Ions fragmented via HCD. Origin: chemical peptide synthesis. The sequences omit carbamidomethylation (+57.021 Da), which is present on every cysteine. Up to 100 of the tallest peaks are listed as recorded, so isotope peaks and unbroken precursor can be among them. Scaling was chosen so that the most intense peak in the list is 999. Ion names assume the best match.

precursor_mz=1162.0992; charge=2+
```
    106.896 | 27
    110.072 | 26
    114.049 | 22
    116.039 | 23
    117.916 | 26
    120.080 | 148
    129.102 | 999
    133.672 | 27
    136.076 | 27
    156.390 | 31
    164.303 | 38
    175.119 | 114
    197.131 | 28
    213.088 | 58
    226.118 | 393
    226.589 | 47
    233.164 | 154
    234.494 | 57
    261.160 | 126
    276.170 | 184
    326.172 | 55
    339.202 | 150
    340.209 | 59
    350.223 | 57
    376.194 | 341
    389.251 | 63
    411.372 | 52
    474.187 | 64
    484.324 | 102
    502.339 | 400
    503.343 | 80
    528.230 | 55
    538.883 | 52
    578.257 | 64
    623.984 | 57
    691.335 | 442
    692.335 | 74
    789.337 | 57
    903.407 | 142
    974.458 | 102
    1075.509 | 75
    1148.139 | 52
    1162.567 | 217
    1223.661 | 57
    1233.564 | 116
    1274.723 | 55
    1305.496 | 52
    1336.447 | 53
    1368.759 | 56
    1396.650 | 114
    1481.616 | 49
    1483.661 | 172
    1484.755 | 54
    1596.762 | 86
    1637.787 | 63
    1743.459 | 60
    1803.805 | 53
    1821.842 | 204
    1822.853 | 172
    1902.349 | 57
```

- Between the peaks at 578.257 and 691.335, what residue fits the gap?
  The separation is 113.078, consistent with leucine or isoleucine (L/I) at residue mass 113.084.

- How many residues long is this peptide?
  21 residues in total.

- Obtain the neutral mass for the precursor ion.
  Multiplying (m/z − 1.00728) by 2 gives a neutral mass of 2322.184 Da.

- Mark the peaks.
  175.119	y1 +R
376.194	y3 +NS
578.257	y5 +SD
691.335	y6 +L
903.407	y8 +PD
974.458	y9 +A
1075.509	y10 +T
1233.564	y12 +AS
1396.650	y13 +Y
1483.661	y14 +S
1596.762	y15 +I
1821.842	y17 +PQ
261.160	b2 +LF
389.251	b3 +K
502.339	b4 +I
474.187	y4-NH3
789.337	y7-NH3
484.324	b4-H2O
233.164	a2
213.088	internal PD
226.118	internal PQ
276.170	internal FK
326.172	internal PDL
339.202	internal IPQ
528.230	internal PDLSD
120.080	imm F
136.076	imm Y
503.343	b4 13C
692.335	y6 13C
1822.853	y17 13C

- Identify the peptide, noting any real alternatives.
  LFKIPQISYASTAPDLSDNSR
How sure: 99%